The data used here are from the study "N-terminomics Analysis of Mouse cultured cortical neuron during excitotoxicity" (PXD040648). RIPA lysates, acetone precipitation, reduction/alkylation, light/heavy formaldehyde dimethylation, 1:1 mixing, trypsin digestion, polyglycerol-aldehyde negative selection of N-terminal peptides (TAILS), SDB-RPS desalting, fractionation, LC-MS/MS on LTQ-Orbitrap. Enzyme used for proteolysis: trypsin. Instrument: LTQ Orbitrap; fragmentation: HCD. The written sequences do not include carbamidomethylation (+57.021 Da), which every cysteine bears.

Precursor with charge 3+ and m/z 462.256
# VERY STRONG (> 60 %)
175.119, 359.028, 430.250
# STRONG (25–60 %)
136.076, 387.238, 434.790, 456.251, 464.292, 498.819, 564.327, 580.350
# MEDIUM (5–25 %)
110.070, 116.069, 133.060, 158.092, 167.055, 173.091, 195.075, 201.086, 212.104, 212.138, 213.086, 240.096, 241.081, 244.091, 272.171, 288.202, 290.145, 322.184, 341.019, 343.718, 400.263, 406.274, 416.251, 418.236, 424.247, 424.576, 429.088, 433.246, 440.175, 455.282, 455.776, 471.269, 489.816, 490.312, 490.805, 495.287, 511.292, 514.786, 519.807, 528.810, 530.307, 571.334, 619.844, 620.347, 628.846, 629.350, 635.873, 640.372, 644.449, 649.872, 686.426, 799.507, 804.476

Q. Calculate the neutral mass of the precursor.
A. Take the m/z, subtract 1.00728, multiply what remains by 3, and you get 1383.746 Da.

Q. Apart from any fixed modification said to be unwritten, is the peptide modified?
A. Yes. Mods: dimethylation on K7.

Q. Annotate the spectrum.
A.
175.119,y(1)
564.327,y(9)^2
464.292,y(7)^2
456.251,p-18^3
528.810,y(8)^2
530.307,y(4)
455.776,y(7)-17^2
519.807,y(8)-18^2
400.263,y(6)^2
240.096,b(2)-18
686.426,y(5)
343.718,y(5)^2
241.081,b(2)-17
620.347,y(10)-17^2
158.092,y(1)-17
799.507,y(6)
288.202,y(2)
629.350,y(10)^2 isotope
440.175,b(4)-18
619.844,y(10)-18^2
628.846,y(10)^2

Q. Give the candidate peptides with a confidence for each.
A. QEAEQLK[+28.0313]NQIR (fairly high)

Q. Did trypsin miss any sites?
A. There are none.